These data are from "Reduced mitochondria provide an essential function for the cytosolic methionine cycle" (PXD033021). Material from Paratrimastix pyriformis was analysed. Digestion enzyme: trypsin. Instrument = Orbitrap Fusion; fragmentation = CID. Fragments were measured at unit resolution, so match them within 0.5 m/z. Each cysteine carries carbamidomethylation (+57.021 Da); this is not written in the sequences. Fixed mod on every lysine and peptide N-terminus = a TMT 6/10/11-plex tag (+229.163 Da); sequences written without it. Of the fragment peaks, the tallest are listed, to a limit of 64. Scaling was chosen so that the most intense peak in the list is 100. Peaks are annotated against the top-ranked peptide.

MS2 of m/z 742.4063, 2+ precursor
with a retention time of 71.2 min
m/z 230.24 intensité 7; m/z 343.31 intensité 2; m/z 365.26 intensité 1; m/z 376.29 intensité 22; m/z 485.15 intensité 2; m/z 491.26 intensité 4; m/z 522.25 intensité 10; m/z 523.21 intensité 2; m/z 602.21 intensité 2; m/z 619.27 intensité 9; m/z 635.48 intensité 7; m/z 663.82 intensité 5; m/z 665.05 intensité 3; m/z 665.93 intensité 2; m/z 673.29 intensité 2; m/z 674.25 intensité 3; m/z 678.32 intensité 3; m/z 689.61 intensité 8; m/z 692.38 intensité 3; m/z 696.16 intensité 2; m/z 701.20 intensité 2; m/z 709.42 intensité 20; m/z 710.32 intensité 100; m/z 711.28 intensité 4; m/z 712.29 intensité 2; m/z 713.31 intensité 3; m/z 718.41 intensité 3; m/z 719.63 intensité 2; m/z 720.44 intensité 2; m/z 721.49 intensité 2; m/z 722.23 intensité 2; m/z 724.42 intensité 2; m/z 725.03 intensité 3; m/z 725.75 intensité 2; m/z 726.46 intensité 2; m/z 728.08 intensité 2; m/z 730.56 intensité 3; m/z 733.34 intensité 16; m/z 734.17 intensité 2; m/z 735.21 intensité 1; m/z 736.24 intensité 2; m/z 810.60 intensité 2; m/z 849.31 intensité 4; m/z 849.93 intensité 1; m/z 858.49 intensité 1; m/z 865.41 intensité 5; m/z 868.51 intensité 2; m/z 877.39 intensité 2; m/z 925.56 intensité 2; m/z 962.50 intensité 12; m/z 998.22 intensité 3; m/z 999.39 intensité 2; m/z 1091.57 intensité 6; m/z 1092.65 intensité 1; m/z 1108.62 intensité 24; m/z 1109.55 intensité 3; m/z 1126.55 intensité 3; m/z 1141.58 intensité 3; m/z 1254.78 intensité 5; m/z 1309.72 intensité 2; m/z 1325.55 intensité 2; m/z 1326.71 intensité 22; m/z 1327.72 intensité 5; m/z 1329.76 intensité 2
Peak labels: b7 (1108.62) | y1 (376.29) | precursor-H2O++ (733.34) | y6 (962.50) | b2 (522.25) | y3 (619.27) | b3 (635.48) | b5 (865.41) | y2 (491.26) | y5 (849.31) | b7 isotope (1109.55) | b4-H2O (718.41) | b2 isotope (523.21) | a1 (365.26)
Candidates: {"YELTEQDK": "99%"}
Formula: C60[13C]8H108N12[15N]2O22 | Calculated monoisotopic mass: 1482.7972 Da | Error: +0.6 ppm | Share of listed intensity explained: 32% | Backbone bonds with an ion: 5 of 7 | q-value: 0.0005 | From protein: Cell division control protein 31 (PAPYR_12409, A0ABQ8U476) | Residues: 35-42